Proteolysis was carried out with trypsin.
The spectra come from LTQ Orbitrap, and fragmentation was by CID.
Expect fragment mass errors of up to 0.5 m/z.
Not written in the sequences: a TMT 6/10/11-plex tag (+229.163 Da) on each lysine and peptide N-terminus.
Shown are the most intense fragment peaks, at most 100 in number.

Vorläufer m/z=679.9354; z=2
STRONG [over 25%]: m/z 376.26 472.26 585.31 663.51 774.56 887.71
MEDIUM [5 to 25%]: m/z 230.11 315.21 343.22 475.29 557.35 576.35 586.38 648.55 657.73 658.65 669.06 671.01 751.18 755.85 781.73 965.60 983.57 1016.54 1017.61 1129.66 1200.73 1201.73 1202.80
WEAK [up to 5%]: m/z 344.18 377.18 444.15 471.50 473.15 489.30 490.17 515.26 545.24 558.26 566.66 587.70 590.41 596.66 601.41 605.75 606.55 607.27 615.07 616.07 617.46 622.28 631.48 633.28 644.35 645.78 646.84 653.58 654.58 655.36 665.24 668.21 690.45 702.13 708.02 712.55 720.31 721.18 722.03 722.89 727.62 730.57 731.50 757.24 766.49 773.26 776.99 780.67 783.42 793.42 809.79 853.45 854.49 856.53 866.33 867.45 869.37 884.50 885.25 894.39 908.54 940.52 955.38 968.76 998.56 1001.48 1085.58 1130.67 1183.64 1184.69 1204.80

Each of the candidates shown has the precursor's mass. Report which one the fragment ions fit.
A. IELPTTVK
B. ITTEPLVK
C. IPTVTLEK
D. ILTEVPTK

Choose A, IELPTTVK.

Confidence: 0.98
Assigned peaks: y1 (376.26), y2 (475.29), y3 (576.35), y5 (774.56), y6 (887.71), y7 (1016.54), b1 (343.22), b2 (472.26), b3 (585.31), b5 (783.42), b6 (884.50), b7 (983.57), y7-H2O (998.56), b7-H2O (965.60), a1 (315.21), a3 (557.35), parent-H2O 2+ (671.01), y1 isotope (377.18), b2 isotope (473.15), b3 isotope (586.38), y7 isotope (1017.61)